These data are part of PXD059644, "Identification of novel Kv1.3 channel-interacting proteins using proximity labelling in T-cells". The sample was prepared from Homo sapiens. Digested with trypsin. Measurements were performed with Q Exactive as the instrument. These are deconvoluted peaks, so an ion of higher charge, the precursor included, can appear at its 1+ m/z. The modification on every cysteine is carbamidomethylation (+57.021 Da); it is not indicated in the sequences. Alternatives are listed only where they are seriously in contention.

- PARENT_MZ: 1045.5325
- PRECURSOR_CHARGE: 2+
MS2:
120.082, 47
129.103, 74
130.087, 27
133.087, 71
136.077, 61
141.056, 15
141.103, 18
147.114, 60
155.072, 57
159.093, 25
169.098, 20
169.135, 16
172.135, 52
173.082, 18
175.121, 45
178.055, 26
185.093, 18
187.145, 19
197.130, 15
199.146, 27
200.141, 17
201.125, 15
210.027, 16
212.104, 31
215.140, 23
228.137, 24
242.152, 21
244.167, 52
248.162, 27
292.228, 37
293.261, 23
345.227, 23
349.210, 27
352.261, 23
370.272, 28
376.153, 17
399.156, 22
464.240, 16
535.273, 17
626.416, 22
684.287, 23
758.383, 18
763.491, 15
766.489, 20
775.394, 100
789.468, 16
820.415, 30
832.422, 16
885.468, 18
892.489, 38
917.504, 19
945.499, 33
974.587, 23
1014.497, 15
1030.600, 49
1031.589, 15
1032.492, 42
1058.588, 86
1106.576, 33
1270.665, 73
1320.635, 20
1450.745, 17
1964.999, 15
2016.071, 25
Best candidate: RVWFADGILPN[Deamidated]GEVADTTK
How sure: very strong, 99%
Mods: deamidation on N11; Formula: C94H144N24O30; Intensity explained: 38%; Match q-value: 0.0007; From protein: Zinc finger FYVE domain-containing protein 16 (ZFYVE16, Q7Z3T8); Precursor neutral mass: 2089.050 Da
Fragment annotation:
775.394  b6
1058.588  b9
129.103  y1-H2O
1270.665  b11
147.114  y1
120.082  imm F
1032.492  y10
945.499  b8
820.415  y8
248.162  y2
349.210  y3
130.087  y1-NH3
159.093  imm W
399.156  internal PN[Deamidated]GE
917.504  a8
535.273  y5
464.240  y4
832.422  b7